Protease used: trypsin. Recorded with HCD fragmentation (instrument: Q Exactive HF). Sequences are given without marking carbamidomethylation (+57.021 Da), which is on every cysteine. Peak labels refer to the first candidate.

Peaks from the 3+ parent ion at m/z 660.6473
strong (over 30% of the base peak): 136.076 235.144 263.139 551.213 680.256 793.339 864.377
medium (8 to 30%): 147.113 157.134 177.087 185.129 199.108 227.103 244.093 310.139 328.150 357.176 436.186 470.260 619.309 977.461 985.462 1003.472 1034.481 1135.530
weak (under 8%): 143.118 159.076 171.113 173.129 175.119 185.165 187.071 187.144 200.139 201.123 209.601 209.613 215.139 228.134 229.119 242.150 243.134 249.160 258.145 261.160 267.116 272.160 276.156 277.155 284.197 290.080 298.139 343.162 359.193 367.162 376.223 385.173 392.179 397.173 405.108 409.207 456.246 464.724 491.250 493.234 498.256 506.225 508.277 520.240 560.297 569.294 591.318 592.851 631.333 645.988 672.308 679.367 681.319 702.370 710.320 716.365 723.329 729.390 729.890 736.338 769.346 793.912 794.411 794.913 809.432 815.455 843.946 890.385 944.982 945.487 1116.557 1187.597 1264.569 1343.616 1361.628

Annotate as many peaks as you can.
y1 +K at 147.113, y2 +E at 276.156, y3 +C at 436.186, y4 +D at 551.213, y5 +E at 680.256, y6 +I at 793.339, y6^2 at 397.173, y7 +A at 864.377, y8 +I at 977.461, y9 +G at 1034.481, y10 +T at 1135.530, y11 +E at 1264.569, y12 +P at 1361.628, y12^2 at 681.319, b2 +VY at 263.139, b3 +I at 376.223, b4 +D at 491.250, b5 +Q at 619.309, b6 +P at 716.365, b9 +ETG at 1003.472, b10 +I at 1116.557, b11 +A at 1187.597, y2-H2O at 258.145, y12-H2O at 1343.616, y12-H2O^2 at 672.308, y13-H2O^2 at 736.338, b9-H2O at 985.462, a2 at 235.144, internal GI-CO at 143.118, internal IA-CO at 157.134, internal TG at 159.076, internal GI at 171.113, internal IA at 185.129, internal PE-CO at 199.108, internal ID-CO at 201.123, internal IE-CO at 215.139, internal PE at 227.103, internal ID at 229.119, internal GIA at 242.150, internal IE at 243.134, internal DQ at 244.093, internal YI-CO at 249.160, internal TGI at 272.160, internal YI at 277.155, internal CE at 290.080, internal PET-H2O at 310.139, internal PET at 328.150, internal IDQ at 357.176, internal PETG at 385.173, internal YID at 392.179, internal EDC at 405.108, internal PETGI at 498.256, internal YIDQ at 520.240, internal PETGIA at 569.294, imm Y at 136.076

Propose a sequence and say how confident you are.
VYIDQPETGIAIEDCEK
Confidence: 99%
Next best: none close

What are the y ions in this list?
y1, y2, y3, y4, y5, y6, y7, y8, y9, y10, y11 and y12.

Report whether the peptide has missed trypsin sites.
It has none.

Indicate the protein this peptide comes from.
Ribosome maturation factor RimP (rimP, Q0K9B7), residues 31 to 47.